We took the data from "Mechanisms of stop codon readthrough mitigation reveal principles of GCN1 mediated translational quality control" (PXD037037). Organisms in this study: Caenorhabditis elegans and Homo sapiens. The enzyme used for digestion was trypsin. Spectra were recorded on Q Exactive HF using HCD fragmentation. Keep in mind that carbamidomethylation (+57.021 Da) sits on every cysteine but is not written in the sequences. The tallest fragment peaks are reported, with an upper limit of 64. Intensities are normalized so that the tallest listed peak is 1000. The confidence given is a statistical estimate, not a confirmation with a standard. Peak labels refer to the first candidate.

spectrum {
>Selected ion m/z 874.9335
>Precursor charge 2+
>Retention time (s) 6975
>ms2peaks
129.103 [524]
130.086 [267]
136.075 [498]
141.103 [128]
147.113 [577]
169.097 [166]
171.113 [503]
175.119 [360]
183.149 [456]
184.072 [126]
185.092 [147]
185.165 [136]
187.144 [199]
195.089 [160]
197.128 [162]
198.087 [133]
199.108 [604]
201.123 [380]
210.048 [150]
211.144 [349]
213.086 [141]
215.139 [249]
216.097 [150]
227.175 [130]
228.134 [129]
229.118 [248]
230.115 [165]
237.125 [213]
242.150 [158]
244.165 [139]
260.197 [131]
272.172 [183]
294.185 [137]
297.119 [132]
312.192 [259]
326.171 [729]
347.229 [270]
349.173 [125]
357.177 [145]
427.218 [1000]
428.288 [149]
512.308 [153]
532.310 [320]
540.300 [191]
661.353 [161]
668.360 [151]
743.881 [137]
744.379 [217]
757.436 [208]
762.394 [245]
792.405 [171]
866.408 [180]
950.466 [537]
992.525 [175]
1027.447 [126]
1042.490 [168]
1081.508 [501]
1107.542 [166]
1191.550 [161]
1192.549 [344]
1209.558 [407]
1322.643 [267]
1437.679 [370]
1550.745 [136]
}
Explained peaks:
* 147.113 = y1 +K
* 260.197 = y2 +L
* 347.229 = y3 +S
* 532.310 = y5 +GQ
* 661.353 = y6 +E
* 762.394 = y7 +T
* 950.466 = y9 +GM
* 1081.508 = y10 +M
* 1209.558 = y11 +Q
* 1322.643 = y12 +I
* 1437.679 = y13 +D
* 1550.745 = y14 +I
* 199.108 = b2 +TP
* 312.192 = b3 +I
* 427.218 = b4 +D
* 540.300 = b5 +I
* 668.360 = b6 +Q
* 129.103 = y1-H2O
* 130.086 = y1-NH3
* 744.379 = y7-H2O
* 1191.550 = y11-H2O
* 1192.549 = y11-NH3
* 294.185 = b3-H2O
* 171.113 = a2
* 512.308 = a5
* 866.408 = p-NH3++
* 183.149 = int PI-CO
* 198.087 = int QS-H2O
* 201.123 = int SL
* 211.144 = int PI
* 216.097 = int QS
* 229.118 = int ID
* 242.150 = int IQ
* 326.171 = int PID
* 357.177 = int DIQ
Proposed peptide: TPIDIQMGMTEGQSLK
How sure: near certain, 99%
Mods: none | Molecular formula: C73H125N19O26S2 | Theoretical neutral mass: 1747.8485 Da | Precursor error: +2.3 ppm | Explained intensity: 69% | Organism: Caenorhabditis elegans | Neutral mass: 1747.852 Da